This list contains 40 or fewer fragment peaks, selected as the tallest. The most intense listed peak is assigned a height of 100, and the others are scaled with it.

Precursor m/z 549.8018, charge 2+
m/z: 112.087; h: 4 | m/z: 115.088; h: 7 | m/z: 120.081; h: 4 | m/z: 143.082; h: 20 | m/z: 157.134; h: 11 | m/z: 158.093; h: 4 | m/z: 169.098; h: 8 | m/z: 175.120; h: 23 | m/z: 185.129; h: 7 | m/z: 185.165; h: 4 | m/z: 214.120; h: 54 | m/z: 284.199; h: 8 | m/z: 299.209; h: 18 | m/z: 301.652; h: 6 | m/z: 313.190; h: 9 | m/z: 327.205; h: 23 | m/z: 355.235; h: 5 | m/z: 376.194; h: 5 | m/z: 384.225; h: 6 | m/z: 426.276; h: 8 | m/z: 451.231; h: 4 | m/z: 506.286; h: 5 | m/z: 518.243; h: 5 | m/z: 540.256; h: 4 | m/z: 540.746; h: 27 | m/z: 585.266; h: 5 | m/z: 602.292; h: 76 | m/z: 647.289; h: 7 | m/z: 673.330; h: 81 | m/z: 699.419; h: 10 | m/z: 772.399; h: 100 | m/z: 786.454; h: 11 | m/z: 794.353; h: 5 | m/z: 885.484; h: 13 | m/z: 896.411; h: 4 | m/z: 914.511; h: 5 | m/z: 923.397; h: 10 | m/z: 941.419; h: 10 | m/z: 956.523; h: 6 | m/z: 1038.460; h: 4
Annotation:
175.12 → y1 +R
376.19 → y3 +SN
602.29 → y5 +PE
301.65 → y5²⁺
673.33 → y6 +A
772.40 → y7 +V
885.48 → y8 +I
956.52 → y9 +A
143.08 → b2 +AA
214.12 → b3 +A
327.21 → b4 +I
426.28 → b5 +V
158.09 → y1-NH3
585.27 → y5-NH3
115.09 → a2
299.21 → a4
157.13 → int. AI-CO
169.10 → int. AP
185.13 → int. AI
284.20 → int. AIV
355.24 → int. AAIV
112.09 → imm R-NH3
Top hit: AAAIVAPESNR
Estimated confidence: 99%
Modified residues: none
Formula: C46H79N15O16
Error: +5.6 ppm
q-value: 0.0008
Neutral mass: 1097.589 Da
Residues the ladder does not order: P7-E8, S9-N10

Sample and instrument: organism=Desulfofundulus sp. TPOSR. Recorded for this sample: strain: TPOSR (DSM 110707); genome: GCF_011393055.1; material: cells; treatment: methanol (20 mM) as electron donor; time: mid-exponential phase. Proteins were proteolysed with trypsin. Acquisition details: instrument Orbitrap Exploris 480, fragmentation HCD.